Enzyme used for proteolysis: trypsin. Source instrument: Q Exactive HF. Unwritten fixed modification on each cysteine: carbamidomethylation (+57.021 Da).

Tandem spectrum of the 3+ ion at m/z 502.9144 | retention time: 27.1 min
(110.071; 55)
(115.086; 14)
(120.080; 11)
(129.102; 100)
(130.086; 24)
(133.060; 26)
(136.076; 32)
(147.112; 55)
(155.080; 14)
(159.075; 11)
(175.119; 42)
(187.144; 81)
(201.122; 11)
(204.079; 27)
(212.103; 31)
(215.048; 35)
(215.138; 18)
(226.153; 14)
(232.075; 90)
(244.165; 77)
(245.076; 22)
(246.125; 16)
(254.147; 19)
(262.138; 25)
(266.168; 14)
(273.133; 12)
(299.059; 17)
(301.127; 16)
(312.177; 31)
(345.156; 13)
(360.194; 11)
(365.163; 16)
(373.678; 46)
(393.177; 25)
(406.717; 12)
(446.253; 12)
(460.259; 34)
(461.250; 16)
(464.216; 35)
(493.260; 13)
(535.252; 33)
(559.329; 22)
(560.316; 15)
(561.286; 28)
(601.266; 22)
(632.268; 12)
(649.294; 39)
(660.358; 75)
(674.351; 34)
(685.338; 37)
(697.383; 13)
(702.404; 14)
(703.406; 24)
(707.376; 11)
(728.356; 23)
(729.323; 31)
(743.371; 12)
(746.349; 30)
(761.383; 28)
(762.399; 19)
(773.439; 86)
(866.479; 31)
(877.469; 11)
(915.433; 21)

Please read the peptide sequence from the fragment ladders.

The neutral mass of the precursor (m/z 502.9144, 3+) is 1505.721 Da.

From a start of water plus a proton (19.018), the y ions read from the C-terminal end:
y1 147.112: +128.094 = K
y2 262.138: +115.026 = D
y3 393.177: +131.039 = M
y4 464.216: +71.039 = A
y5 535.252: +71.036 = A
y6 649.294: +114.042 = N
y7 746.349: +97.055 = P
MH+ exceeds the last y ion by 760.38, corresponding to residues not identified by this step

b series | from N-terminus | start H+ (1.007):
b 460.259: +459.252 = residues not identified by this step
b 559.329: +99.070 = V
b 674.351: +115.022 = D
b 761.383: +87.032 = S

From these steps alone: (459.252 Da)VDSPNAAMDK.

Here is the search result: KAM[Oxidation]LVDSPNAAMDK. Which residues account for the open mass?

KAM[Oxidation]L accounts for the 459.252 gap (calc. 459.252).
The peptide's calculated mass is 1505.722 Da.

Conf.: 99%
Annotation:
129.102,y1-H2O+
130.086,y1-NH3+
147.112,y1+
262.138,y2+
360.194,int M[Oxidation]LV
365.163,y7-NH3++
373.678,y7++
393.177,y3+
460.259,b4+
464.216,y4+
535.252,y5+
559.329,b5+
632.268,y6-NH3+
649.294,y6+
674.351,b6+
697.383,b7-CH4SO+
729.323,y7-NH3+
743.371,b7-H2O+
746.349,y7+
761.383,b7+